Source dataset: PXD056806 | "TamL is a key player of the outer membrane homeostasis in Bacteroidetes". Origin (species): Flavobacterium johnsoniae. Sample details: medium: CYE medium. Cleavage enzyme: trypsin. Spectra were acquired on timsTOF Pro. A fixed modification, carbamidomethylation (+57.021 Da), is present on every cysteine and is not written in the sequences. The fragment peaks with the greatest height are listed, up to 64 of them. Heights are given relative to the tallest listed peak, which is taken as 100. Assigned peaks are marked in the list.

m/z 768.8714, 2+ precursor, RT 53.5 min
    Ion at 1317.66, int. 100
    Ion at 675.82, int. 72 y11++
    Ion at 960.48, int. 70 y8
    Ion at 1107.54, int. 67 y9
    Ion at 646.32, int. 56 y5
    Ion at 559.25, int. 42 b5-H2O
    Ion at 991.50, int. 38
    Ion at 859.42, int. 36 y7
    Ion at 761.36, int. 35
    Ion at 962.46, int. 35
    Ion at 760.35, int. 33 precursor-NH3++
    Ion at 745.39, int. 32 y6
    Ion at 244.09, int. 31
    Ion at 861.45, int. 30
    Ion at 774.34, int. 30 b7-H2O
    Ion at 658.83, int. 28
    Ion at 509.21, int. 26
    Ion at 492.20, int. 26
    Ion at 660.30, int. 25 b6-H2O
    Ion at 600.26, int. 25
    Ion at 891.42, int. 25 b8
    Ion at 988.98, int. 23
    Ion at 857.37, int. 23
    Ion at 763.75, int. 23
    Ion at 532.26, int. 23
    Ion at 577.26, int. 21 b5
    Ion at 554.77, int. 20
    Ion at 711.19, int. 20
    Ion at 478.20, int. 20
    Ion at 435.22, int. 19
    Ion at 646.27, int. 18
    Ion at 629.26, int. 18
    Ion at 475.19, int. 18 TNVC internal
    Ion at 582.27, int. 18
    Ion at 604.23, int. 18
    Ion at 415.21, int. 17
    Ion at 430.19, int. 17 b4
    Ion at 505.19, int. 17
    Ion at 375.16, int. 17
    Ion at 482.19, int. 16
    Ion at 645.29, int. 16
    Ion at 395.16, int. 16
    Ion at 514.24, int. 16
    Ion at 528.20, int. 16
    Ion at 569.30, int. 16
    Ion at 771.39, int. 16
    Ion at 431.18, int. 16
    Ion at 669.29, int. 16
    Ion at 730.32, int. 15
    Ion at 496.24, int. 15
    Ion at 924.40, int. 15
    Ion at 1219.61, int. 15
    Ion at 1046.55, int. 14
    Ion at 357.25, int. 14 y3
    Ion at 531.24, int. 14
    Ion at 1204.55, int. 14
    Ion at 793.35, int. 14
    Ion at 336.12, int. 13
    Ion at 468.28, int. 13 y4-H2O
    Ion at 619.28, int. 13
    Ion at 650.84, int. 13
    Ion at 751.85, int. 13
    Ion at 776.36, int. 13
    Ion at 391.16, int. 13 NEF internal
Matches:
* SVNEFTNVCEPLK, firm, 99%
PTMs: only the fixed ones
Chemical formula: C66H105N17O23S
Calculated mass: 1535.7290 Da
Mass error: -0.5 ppm
Source protein: Hexosaminidase (SAMN05444388_10225, A0A1M5ICL6)
Residues: 540-552
Organism: Flavobacterium johnsoniae
Neutral mass: 1535.728 Da